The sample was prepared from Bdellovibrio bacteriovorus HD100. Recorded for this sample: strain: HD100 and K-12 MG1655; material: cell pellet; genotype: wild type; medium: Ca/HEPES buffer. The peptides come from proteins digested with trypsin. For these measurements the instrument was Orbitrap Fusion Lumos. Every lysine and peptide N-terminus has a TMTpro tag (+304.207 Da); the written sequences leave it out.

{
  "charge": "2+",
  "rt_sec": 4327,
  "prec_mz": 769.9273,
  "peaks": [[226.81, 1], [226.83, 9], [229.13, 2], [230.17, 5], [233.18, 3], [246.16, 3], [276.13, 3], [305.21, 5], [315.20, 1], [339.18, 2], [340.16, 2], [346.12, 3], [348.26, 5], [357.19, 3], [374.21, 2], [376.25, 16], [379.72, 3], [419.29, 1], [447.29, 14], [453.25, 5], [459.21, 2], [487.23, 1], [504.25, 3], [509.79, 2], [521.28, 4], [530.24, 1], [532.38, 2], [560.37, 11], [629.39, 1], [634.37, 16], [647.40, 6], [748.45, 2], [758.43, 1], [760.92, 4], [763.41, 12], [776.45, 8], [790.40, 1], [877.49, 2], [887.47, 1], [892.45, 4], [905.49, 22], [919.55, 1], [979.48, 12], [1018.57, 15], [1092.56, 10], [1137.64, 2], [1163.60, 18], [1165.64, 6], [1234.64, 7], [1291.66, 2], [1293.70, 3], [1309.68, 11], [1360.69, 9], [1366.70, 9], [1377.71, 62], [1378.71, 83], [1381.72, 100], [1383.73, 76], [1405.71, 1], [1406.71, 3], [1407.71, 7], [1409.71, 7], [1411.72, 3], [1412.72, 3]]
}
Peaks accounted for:
ion	m/z
y2 +AR	246.16
y3 +Q	374.21
y4 +F	521.28
y5 +L	634.37
y6 +E	763.41
y7 +E	892.45
y8 +S	979.48
y9 +L	1092.56
y10 +A	1163.60
b1 +A	376.25
b2 +A	447.29
b3 +L	560.37
b4 +S	647.40
b5 +E	776.45
b6 +E	905.49
b7 +L	1018.57
b8 +F	1165.64
b9 +Q	1293.70
y2-NH3	229.13
y3-NH3	357.19
y4-NH3	504.25
b4-H2O	629.39
b5-H2O	758.43
b6-H2O	887.47
a1	348.26
a2	419.29
a3	532.38
a5	748.45
a6	877.49
a8	1137.64
prec-H2O^2	760.92
SEE internal	346.12
LSEE internal	459.21
tag ion	305.21
Candidate: AALSEELFQAR
Posterior probability: 99%
Lower-ranked matches: -
PTMs: only the fixed ones
Precursor error: -1.6 ppm
Intensity explained: 34%
Bonds covered: 9 of 10
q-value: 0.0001
Species: Bdellovibrio bacteriovorus
Measured neutral mass: 1537.840 Da
Stretches of unproven order: A10-R11